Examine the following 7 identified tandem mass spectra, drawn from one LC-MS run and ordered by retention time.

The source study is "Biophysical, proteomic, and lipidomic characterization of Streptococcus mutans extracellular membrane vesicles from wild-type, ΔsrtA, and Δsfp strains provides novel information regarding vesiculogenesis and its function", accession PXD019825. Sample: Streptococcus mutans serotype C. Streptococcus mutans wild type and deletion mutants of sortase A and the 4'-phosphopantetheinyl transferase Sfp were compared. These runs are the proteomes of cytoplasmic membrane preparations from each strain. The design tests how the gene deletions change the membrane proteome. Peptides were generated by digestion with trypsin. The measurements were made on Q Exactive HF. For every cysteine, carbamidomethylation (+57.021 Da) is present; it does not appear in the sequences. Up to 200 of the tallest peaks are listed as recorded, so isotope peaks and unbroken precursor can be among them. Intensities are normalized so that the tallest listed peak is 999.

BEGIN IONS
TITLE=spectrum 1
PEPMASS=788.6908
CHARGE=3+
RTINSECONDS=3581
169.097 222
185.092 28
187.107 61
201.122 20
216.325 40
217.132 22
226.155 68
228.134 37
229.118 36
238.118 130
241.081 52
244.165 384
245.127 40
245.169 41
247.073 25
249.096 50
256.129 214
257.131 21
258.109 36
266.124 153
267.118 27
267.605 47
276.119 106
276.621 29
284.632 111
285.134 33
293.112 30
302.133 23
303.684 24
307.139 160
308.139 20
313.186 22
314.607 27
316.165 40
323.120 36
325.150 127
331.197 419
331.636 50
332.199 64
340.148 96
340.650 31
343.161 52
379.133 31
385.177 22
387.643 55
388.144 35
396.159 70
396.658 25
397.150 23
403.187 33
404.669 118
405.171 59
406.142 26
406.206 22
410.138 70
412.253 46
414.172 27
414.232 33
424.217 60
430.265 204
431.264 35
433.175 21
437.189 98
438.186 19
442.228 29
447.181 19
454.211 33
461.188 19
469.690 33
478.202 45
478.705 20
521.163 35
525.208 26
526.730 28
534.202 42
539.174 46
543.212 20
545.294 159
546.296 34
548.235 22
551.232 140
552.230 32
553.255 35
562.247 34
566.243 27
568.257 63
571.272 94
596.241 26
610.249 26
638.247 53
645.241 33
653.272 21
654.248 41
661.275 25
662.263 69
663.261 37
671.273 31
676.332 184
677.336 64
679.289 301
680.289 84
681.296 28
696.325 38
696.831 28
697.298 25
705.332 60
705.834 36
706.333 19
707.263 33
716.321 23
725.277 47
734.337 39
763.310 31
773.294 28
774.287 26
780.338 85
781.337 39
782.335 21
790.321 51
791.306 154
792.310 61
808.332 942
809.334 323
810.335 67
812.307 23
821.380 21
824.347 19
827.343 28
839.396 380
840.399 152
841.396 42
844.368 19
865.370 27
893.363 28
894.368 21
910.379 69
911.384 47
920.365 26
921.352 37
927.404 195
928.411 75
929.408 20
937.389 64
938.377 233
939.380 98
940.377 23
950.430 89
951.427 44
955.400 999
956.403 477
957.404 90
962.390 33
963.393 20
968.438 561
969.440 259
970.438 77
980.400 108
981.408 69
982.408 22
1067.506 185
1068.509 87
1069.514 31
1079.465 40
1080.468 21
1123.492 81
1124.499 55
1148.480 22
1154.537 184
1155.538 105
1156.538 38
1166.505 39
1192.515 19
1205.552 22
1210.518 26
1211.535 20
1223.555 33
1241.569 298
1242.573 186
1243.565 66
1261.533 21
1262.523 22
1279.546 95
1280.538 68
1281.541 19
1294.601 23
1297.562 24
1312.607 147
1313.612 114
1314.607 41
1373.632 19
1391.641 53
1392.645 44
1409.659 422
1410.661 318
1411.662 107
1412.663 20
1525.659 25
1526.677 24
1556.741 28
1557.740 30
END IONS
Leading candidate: HQGNNQEFPASSVEYMDVSPK (0.99)
PTMs: none
Matched intensity: 83%
Backbone bonds with an ion: 17 of 20
Organism: Streptococcus mutans
Observed mass: 2363.051 Da
Assigned peaks: y(2)+ 244.165 | y(3)+ 331.197 | y(4)+ 430.265 | y(5)+ 545.294 | y(6)+ 676.332 | y(7)+ 839.396 | y(8)+ 968.438 | y(9)+ 1067.506 | y(10)+ 1154.537 | y(11)+ 1241.569 | y(12)+ 1312.607 | y(13)+ 1409.659 | y(13)++ 705.332 | y(14)+ 1556.741 | b(2)+ 266.124 | b(4)+ 437.189 | b(5)+ 551.232 | b(5)++ 276.119 | b(6)+ 679.289 | b(6)++ 340.148 | b(7)+ 808.332 | b(7)++ 404.669 | b(8)+ 955.400 | b(8)++ 478.202 | b(9)++ 526.730 | b(10)+ 1123.492 | b(10)++ 562.247 | b(11)+ 1210.518 | b(12)+ 1297.562 | b(14)+ 1525.659 | b(16)++ 910.379 | y(2)-H2O+ 226.155 | y(3)-H2O+ 313.186 | y(4)-H2O+ 412.253 | y(7)-H2O+ 821.380 | y(8)-H2O+ 950.430 | y(11)-H2O+ 1223.555 | y(12)-H2O+ 1294.601 | y(13)-H2O+ 1391.641 | y(13)-H2O++ 696.325 | b(2)-NH3+ 249.096 | b(5)-NH3+ 534.202 | b(5)-NH3++ 267.605 | b(6)-H2O+ 661.275 | b(6)-NH3+ 662.263 | b(6)-NH3++ 331.636 | b(7)-H2O+ 790.321 | b(7)-NH3+ 791.306 | b(7)-NH3++ 396.159 | b(8)-H2O+ 937.389 | b(8)-NH3+ 938.377 | b(8)-NH3++ 469.690 | b(11)-H2O+ 1192.515 | b(12)-H2O+ 1279.546 | a(7)+ 780.338 | a(8)+ 927.404 | internal PA 169.097 | internal SP 185.092 | internal SV 187.107 | internal VE-CO 201.122 | internal FP-CO 217.132 | internal VE 229.118 | internal PAS-H2O 238.118 | internal FP 245.127 | internal MD 247.073 | internal PAS 256.129 | internal QE 258.109 | internal EY 293.112 | internal DVS 302.133 | internal FPA 316.165 | internal PASS 343.161 | internal YMD 410.138 | internal QGNN 414.172 | internal MDVS 433.175 | internal PASSV 442.228 | internal PASSVE 571.272 | y(2)+ M+1 245.169 | internal PAS M+1 257.131 | b(5)++ M+1 276.621 | y(3)+ M+1 332.199 | b(6)++ M+1 340.650 | b(7)-NH3++ M+1 396.658 | b(7)++ M+1 405.171 | y(4)+ M+1 431.264 | b(8)++ M+1 478.705 | y(5)+ M+1 546.296 | b(5)+ M+1 552.230 | b(6)-NH3+ M+1 663.261 | y(6)+ M+1 677.336 | b(6)+ M+1 680.289 | b(6)+ M+2 681.296 | y(13)-H2O++ M+1 696.831 | y(13)++ M+1 705.834 | y(13)++ M+2 706.333 | a(7)+ M+1 781.337 | a(7)+ M+2 782.335 | b(7)-NH3+ M+1 792.310 | b(7)+ M+1 809.334 | b(7)+ M+2 810.335 | y(7)+ M+1 840.399 | y(7)+ M+2 841.396 | a(8)+ M+1 928.411 | a(8)+ M+2 929.408 | b(8)-NH3+ M+1 939.380 | b(8)-NH3+ M+2 940.377 | y(8)-H2O+ M+1 951.427 | b(8)+ M+1 956.403 | b(8)+ M+2 957.404 | y(8)+ M+1 969.440 | y(8)+ M+2 970.438 | y(9)+ M+1 1068.509 | y(9)+ M+2 1069.514 | b(10)+ M+1 1124.499 | y(10)+ M+1 1155.538 | y(10)+ M+2 1156.538 | y(11)+ M+1 1242.573 | y(12)+ M+1 1313.612 | y(12)+ M+2 1314.607 | y(13)-H2O+ M+1 1392.645 | y(13)+ M+1 1410.661 | y(13)+ M+2 1411.662 | y(13)+ M+3 1412.663 | y(14)+ M+1 1557.740

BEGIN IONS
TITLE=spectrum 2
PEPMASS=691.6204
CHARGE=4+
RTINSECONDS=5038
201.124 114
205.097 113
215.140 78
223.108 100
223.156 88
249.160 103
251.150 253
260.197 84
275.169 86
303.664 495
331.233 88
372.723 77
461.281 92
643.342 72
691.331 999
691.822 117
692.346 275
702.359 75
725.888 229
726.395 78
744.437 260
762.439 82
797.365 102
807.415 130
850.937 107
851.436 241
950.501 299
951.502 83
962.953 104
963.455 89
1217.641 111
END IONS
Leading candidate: HLPLTLSMGISYGNANHSQIGQIALK (0.90)
PTMs: none
Matched intensity: 42%
Backbone bonds with an ion: 9 of 25
Organism: Streptococcus mutans
Observed mass: 2762.452 Da
Assigned peaks: y(2)+ 260.197 | y(3)+ 331.233 | y(14)++ 725.888 | y(15)++ 807.415 | y(16)++ 850.937 | b(2)+ 251.150 | b(4)+ 461.281 | b(7)+ 762.439 | b(9)+ 950.501 | b(7)-H2O+ 744.437 | b(7)-H2O++ 372.723 | a(2)+ 223.156 | internal LS 201.124 | internal LT 215.140 | internal PLTLSM 643.342 | y(14)++ M+1 726.395 | b(9)+ M+1 951.502

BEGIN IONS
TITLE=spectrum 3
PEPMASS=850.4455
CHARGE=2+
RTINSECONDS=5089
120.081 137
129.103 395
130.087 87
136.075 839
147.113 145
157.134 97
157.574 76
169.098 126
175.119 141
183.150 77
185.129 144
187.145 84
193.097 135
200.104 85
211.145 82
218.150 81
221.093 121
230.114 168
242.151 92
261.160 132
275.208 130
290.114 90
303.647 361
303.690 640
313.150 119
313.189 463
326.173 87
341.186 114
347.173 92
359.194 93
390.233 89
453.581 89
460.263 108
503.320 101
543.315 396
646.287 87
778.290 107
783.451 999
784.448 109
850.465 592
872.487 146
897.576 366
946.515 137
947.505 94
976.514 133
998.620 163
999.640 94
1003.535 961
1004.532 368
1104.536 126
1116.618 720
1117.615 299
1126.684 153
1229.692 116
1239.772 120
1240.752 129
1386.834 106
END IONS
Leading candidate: GYSYILGYPVAGGNIR (0.90)
PTMs: none
Matched intensity: 41%
Backbone bonds with an ion: 7 of 15
Organism: Streptococcus mutans
Observed mass: 1698.876 Da
Assigned peaks: y(1)+ 175.119 | y(8)+ 783.451 | y(9)+ 946.515 | y(10)+ 1003.535 | y(11)+ 1116.618 | y(12)+ 1229.692 | b(2)+ 221.093 | b(3)-H2O+ 290.114 | a(2)+ 193.097 | immonium Y 136.075 | y(8)+ M+1 784.448 | y(10)+ M+1 1004.532 | y(11)+ M+1 1117.615

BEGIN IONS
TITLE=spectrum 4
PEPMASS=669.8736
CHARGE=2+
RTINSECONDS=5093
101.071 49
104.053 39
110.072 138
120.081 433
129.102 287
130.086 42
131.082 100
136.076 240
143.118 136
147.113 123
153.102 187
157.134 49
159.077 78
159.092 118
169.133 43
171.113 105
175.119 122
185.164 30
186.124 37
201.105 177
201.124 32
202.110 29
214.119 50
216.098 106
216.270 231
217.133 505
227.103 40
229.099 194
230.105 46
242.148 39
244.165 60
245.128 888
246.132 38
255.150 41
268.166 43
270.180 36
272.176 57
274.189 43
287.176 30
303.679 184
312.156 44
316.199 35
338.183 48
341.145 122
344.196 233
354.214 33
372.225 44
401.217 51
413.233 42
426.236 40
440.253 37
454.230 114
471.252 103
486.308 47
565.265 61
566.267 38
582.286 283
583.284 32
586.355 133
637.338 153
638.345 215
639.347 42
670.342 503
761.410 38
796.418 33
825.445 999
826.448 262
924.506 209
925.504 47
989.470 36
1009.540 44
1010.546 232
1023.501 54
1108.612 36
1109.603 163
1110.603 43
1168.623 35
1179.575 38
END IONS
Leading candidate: GLPFVPENLQPK (0.99)
PTMs: none
Matched intensity: 39%
Backbone bonds with an ion: 7 of 11
Organism: Streptococcus mutans
Observed mass: 1337.733 Da
Assigned peaks: y(1)+ 147.113 | y(2)+ 244.165 | y(3)+ 372.225 | y(7)+ 825.445 | y(7)++ 413.233 | y(8)+ 924.506 | y(10)+ 1168.623 | b(2)+ 171.113 | b(3)+ 268.166 | y(1)-H2O+ 129.102 | y(1)-NH3+ 130.086 | y(3)-H2O+ 354.214 | b(2)-H2O+ 153.102 | a(2)+ 143.118 | internal PEN 341.145 | internal PFV 344.196 | internal PENL 454.230 | internal PENLQ 582.286 | immonium Q 101.071 | immonium F 120.081 | internal PENLQ M+1 583.284 | y(7)+ M+1 826.448 | y(8)+ M+1 925.504

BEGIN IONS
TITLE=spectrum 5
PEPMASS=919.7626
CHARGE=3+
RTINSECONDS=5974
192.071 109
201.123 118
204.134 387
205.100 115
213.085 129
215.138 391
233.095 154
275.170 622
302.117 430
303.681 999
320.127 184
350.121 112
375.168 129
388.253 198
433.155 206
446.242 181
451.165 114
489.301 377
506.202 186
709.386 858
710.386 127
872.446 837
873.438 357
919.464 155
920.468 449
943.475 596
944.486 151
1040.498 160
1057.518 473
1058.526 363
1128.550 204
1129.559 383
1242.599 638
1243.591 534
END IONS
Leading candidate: MTSMMLGTFSNGTGVNANAYGYTLAGK (0.99)
PTMs: none
Matched intensity: 72%
Backbone bonds with an ion: 13 of 26
Organism: Streptococcus mutans
Observed mass: 2756.266 Da
Assigned peaks: y(2)+ 204.134 | y(3)+ 275.170 | y(4)+ 388.253 | y(5)+ 489.301 | y(7)+ 709.386 | y(8)+ 872.446 | y(9)+ 943.475 | y(10)+ 1057.518 | y(11)+ 1128.550 | y(12)+ 1242.599 | b(2)+ 233.095 | b(3)+ 320.127 | b(4)+ 451.165 | y(10)-NH3+ 1040.498 | b(3)-H2O+ 302.117 | b(4)-H2O+ 433.155 | a(2)+ 205.100 | internal TL 215.138 | internal SMM 350.121 | y(7)+ M+1 710.386 | y(9)+ M+1 944.486 | y(10)+ M+1 1058.526 | y(12)+ M+1 1243.591

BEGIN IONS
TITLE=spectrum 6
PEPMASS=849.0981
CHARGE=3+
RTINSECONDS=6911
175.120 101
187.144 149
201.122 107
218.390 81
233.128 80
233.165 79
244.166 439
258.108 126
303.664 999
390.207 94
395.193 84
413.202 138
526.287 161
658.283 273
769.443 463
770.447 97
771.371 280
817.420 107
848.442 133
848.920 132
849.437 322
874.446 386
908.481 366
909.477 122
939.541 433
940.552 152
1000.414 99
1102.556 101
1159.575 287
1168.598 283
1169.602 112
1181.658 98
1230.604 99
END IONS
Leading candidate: GIGYKELFPYFAGDIGLEEAVEK (0.90)
PTMs: none
Matched intensity: 31%
Backbone bonds with an ion: 7 of 22
Organism: Streptococcus mutans
Observed mass: 2544.272 Da
Assigned peaks: y(7)+ 817.420 | y(8)+ 874.446 | y(10)+ 1102.556 | y(11)+ 1159.575 | y(12)+ 1230.604 | b(8)+ 908.481 | b(10)+ 1168.598 | b(14)-NH3++ 771.371 | b(8)+ M+1 909.477 | b(10)+ M+1 1169.602

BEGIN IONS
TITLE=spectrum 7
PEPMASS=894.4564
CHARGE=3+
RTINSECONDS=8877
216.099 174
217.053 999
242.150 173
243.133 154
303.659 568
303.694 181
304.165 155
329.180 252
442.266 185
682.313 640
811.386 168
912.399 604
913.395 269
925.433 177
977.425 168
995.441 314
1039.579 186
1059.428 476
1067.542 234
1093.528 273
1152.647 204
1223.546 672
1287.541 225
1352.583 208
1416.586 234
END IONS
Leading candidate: GILGELQLSQIIEDIM[Oxidation]TESQYER (0.90)
PTMs: oxidation on M16
Matched intensity: 59%
Backbone bonds with an ion: 8 of 22
Organism: Streptococcus mutans
Observed mass: 2680.347 Da
Assigned peaks: y(2)+ 304.165 | y(5)+ 682.313 | y(7)+ 912.399 | y(8)+ 1059.428 | y(10)+ 1287.541 | y(11)+ 1416.586 | b(10)+ 1039.579 | b(11)+ 1152.647 | y(8)-CH4SO+ 995.441 | y(10)-CH4SO+ 1223.546 | y(11)-CH4SO+ 1352.583 | internal QLS 329.180 | internal LQLS 442.266 | y(7)+ M+1 913.395